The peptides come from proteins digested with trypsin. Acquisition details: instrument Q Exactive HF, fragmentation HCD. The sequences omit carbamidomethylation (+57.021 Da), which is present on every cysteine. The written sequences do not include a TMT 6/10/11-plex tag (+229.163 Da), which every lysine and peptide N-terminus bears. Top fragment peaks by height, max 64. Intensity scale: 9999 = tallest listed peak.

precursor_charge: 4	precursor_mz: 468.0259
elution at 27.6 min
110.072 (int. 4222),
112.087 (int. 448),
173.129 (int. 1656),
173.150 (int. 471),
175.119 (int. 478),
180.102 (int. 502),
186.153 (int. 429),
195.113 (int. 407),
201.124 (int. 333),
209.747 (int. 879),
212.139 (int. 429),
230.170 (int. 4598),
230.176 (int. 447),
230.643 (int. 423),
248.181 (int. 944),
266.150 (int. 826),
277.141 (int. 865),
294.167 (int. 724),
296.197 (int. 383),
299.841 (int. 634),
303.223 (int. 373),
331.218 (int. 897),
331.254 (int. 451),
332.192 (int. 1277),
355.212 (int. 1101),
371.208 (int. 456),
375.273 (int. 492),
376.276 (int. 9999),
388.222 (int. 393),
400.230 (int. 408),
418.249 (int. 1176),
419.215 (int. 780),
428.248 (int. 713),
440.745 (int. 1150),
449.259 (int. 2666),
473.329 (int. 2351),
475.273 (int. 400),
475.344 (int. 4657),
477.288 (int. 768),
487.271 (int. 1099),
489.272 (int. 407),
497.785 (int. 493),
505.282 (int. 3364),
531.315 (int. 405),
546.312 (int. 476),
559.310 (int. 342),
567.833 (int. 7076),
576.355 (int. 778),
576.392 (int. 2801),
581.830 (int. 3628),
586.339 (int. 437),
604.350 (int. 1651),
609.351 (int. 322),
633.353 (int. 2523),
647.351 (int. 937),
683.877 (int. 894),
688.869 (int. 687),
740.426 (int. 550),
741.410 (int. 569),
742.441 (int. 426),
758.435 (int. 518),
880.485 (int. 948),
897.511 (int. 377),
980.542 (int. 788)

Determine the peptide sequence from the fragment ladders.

With a charge of 4+, the precursor at m/z 468.0259 amounts to 1868.074 Da as a neutral molecule.

y series, C-terminal end first, starting from the mass of water plus a proton (19.018):
y1 376.276: +357.258 = K(+229.16)
y2 475.344: +99.068 = V
y3 576.392: +101.048 = T
Step from the last y ion to MH+: 1292.69 = an open gap

From a start of one proton (1.007), the b ions read from the N-terminal end:
b1 331.218: +330.211 = T with the terminal +229.16
b2 418.249: +87.031 = S
b3 505.282: +87.033 = S
b4 604.350: +99.068 = V
b5 741.410: +137.060 = H
b6 897.511: +156.101 = R

Between the cleavages of b 897.511 and y 576.392, by the precursor mass: 396.19 = an open gap

These singly charged ions give only part of the sequence: TSSVHR[gap 396.19]TVK.

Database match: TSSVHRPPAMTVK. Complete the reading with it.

PPAM weighs 396.183, for the gap of 396.19.
The whole peptide comes to 1868.071 Da, against 1868.074 measured.

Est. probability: 99%
Fragment ions: 376.276 y1, 475.344 y2, 230.170 intact tag, 110.072 Imm-H, 581.830 b9(2+), 505.282 b3, 576.392 y3, 449.259 b6(2+), 173.129 internal-TV-CO, 604.350 b4, 332.192 b7(3+), 418.249 b2, 440.745 b6-NH3(2+), 487.271 b3-H2O, 880.485 b6-NH3, 647.351 b10(2+), 331.218 b1, 266.150 internal-PPA, 576.355 a4, 477.288 a3, 294.167 internal-HR, 688.869 b11-H2O(2+), 299.841 b6(3+), 741.410 b5, 497.785 b7(2+), 546.312 b8(2+), 371.208 b5(2+), 112.087 Imm-R-NH3, 586.339 b4-H2O, 195.113 internal-PP, 489.272 b7-NH3(2+), 388.222 b9(3+), 897.511 b6, 303.223 a1, 201.124 internal-TV